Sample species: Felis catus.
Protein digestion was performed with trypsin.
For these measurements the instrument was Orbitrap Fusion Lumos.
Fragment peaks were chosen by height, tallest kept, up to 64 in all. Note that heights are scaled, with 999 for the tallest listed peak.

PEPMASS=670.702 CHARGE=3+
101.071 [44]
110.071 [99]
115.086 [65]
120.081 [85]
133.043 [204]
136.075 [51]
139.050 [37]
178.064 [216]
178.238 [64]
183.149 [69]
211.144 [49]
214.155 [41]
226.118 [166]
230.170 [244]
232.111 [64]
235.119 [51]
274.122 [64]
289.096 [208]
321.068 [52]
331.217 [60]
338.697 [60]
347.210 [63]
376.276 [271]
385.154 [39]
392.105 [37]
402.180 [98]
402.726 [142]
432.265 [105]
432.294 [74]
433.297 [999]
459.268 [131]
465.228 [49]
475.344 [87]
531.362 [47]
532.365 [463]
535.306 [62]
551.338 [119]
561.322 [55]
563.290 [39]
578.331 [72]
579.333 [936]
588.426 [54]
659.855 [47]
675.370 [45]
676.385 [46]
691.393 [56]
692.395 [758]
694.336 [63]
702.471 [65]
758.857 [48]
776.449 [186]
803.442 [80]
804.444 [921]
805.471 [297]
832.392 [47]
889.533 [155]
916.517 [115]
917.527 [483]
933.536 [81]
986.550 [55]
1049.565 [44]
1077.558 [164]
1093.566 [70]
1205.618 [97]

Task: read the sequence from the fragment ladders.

With a charge of 3+, the precursor at m/z 670.702 amounts to 2009.084 Da as a neutral molecule.

y series from the C-terminal end, starting value H2O + H+ (19.018):
y1 376.276: +357.258 = K(+229.16)
y2 433.297: +57.021 = G
y3 532.365: +99.068 = V
y4 692.395: +160.030 = C(+57.02)
y6 933.536: +241.141 = a gap that could be L/I + Q
y7 1093.566: +160.030 = C(+57.02)
Gap between the last y ion and the whole peptide (MH+): 916.53 = a stretch of undetermined residues

b series read N-terminus first; origin at a proton (1.007):
b1 331.217: +330.210 = T with the terminal +229.16
b2 432.265: +101.048 = T
b3 579.333: +147.068 = F
b4 676.385: +97.052 = P
b5 804.444: +128.059 = Q
b6 917.527: +113.083 = L/I
b7 1077.558: +160.031 = C(+57.02)
b8 1205.618: +128.060 = Q

b 1205.618 plus y 692.395 differs from the neutral mass plus two protons by 113.09 = L/I

The spectrum is assigned to (+229.16)-TTFPQLC(+57.02)QLC(+57.02)VGK(+229.16), calculated mass 2009.084 Da. Note that the steps do not separate L from I.

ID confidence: 99%
Assignments: y1 376.276; y2 433.297; y3 532.365; y4 692.395; y6 933.536; y7 1093.566; b1 331.217; b2 432.265; b3 579.333; b4 676.385; b5 804.444; b6 917.527; b7 1077.558; b8 1205.618; y4-NH3 675.370; y6-NH3 916.517; b3-H2O 561.322; a3 551.338; a5 776.449; a6 889.533; a7 1049.565; PQ internal 226.118; LC(+57.02) internal 274.122; C(+57.02)Q internal 289.096; QLC(+57.02) internal 402.180; Q immonium 101.071; F immonium 120.081; C(cam) immonium 133.043; intact tag 230.170